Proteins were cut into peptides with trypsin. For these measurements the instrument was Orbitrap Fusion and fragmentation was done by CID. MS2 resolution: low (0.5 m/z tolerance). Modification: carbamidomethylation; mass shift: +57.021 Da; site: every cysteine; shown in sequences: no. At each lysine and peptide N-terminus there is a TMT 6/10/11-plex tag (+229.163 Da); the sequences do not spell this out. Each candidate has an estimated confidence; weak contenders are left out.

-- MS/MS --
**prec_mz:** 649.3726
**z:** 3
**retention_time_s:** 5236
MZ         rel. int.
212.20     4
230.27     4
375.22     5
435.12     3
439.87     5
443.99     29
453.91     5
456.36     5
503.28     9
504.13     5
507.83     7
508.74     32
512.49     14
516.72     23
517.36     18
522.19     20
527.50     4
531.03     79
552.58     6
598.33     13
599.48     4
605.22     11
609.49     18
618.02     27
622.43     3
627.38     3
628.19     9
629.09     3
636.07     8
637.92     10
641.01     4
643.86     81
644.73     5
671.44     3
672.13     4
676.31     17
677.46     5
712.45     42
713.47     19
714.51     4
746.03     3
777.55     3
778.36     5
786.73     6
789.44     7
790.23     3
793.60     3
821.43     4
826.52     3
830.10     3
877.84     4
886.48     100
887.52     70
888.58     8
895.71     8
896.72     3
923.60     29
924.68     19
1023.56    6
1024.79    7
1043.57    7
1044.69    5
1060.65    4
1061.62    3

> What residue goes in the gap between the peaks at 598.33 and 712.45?
The two peaks differ by 114.12; this matches asparagine (N), residue mass 114.04.

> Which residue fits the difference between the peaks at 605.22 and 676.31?
Gap of 71.09 observed, consistent with residue mass 71.04 for alanine (A).

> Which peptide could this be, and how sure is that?
#1 LLAANPNHPLATESLR (0.99)

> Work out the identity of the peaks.
375.22,y3
605.22,y5
676.31,y6
789.44,y7
443.99,y8^2+
1023.56,y9
512.49,y9^2+
618.02,y11^2+
746.03,y14^2+
456.36,b2
598.33,b4
712.45,b5
923.60,b7
1060.65,b8
531.03,b8^2+
636.07,b10^2+
671.44,b11^2+
830.10,b14^2+
503.28,y9-H2O^2+
1043.57,b8-NH3
522.19,b8-H2O^2+ or b8-NH3^2+
886.48,y8 or b15^2+
599.48,b4 isotope
677.46,y6 isotope
713.47,b5 isotope
924.68,b7 isotope
1044.69,b8-NH3 isotope